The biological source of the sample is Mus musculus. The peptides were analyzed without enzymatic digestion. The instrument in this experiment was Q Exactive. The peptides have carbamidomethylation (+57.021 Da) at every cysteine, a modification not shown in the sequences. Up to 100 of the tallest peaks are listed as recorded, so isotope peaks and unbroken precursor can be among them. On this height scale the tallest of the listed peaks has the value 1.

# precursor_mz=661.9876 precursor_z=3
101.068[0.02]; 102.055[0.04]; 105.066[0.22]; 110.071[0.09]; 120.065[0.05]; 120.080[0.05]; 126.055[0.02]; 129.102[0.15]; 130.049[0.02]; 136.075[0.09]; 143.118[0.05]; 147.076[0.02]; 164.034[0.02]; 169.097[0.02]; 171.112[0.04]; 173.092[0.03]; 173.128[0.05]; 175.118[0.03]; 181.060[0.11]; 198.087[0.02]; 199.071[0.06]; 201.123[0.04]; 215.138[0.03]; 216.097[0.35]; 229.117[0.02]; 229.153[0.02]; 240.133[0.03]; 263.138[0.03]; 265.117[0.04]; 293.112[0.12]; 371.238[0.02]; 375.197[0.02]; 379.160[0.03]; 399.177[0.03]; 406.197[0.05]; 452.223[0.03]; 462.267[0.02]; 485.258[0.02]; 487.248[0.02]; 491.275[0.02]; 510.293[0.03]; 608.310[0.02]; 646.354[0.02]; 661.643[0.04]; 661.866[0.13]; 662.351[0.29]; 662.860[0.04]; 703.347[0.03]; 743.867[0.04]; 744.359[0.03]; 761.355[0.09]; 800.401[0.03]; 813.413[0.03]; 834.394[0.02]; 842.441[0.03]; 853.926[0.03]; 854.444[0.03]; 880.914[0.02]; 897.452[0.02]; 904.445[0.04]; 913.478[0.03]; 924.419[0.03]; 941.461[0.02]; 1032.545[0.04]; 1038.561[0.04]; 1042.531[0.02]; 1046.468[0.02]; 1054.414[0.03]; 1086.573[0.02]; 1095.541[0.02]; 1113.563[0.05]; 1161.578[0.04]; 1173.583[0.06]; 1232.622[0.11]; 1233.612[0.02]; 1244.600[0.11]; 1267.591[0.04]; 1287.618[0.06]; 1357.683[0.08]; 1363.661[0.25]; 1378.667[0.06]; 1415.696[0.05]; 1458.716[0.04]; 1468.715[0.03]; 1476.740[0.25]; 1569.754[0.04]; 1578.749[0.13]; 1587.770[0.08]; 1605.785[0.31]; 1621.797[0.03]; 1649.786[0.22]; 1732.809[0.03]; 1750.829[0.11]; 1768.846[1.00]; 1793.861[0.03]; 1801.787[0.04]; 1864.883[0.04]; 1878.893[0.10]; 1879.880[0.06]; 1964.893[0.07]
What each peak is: y1 +T 120.07, y8 904.45, y9 +K 1032.55, y10 +E 1161.58, y11 +A 1232.62, y12 +M 1363.66, y13 +I 1476.74, y14 +E 1605.79, y15 +Y 1768.85, b2 +SQ 216.10, b3 +Y 379.16, b16 1864.88, y1-H2O 102.06, y2-H2O 173.09, y14-H2O 1587.77, y15-H2O 1750.83, y16-H2O 1878.89, b2-H2O 198.09, b2-NH3 199.07, int. YE-CO 265.12, int. YE 293.11, int. YEI 406.20, immonium Y 136.08
Best hit: SQYEIMAEKNRKDAEAT [near certain]
PTMs: none
Calculated monoisotopic mass: 1982.9368 Da
Precursor error: +2.1 ppm
Matched intensity: 47%
Bonds covered: 9 of 16
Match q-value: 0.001
Species: Mus musculus
Precursor neutral mass: 1982.941 Da